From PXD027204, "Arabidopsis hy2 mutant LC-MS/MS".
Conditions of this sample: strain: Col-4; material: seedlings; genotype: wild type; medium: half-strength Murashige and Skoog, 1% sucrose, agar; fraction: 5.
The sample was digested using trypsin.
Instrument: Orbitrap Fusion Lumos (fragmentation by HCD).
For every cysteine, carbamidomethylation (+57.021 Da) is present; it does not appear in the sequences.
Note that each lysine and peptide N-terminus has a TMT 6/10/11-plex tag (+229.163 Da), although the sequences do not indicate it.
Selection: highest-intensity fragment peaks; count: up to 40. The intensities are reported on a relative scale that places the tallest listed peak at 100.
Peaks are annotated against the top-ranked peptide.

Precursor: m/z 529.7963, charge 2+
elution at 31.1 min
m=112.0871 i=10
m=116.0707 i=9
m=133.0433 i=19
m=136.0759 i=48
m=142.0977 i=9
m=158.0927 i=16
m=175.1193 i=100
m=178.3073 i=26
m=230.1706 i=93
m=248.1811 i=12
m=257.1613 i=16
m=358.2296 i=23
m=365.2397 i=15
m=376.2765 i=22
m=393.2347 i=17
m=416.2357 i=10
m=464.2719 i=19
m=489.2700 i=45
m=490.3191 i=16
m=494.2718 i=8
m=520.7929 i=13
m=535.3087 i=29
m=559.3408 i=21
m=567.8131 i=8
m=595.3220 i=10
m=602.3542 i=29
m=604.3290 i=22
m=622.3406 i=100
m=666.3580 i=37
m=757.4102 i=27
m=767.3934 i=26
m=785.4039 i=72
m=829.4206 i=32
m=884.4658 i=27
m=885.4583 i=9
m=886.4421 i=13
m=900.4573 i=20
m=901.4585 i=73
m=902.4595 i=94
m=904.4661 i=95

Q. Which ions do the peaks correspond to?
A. 175.12 -> y1 +R, 595.32 -> y5, 666.36 -> y6 +A, 393.23 -> b1 +Y, 464.27 -> b2 +A, 535.31 -> b3 +A, 622.34 -> b4 +S, 785.40 -> b5 +Y, 884.47 -> b6 +V, 158.09 -> y1-NH3, 257.16 -> y2-NH3, 604.33 -> b4-H2O, 767.39 -> b5-H2O, 365.24 -> a1, 757.41 -> a5, 520.79 -> parent-H2O^2, 112.09 -> Imm-R-NH3, 136.08 -> Imm-Y, 230.17 -> tag ion

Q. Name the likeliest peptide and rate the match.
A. YAASYVR (99%)

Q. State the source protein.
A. Beta-D-xylosidase 1 (BXL1, Q9FGY1), residues 189 to 195 (not unique: other genes encoding it, 6).

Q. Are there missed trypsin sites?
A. No, none.

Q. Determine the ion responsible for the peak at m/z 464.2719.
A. That's b2 at m/z 464.2719, in other words the first 2 residues (YA), charge 1+.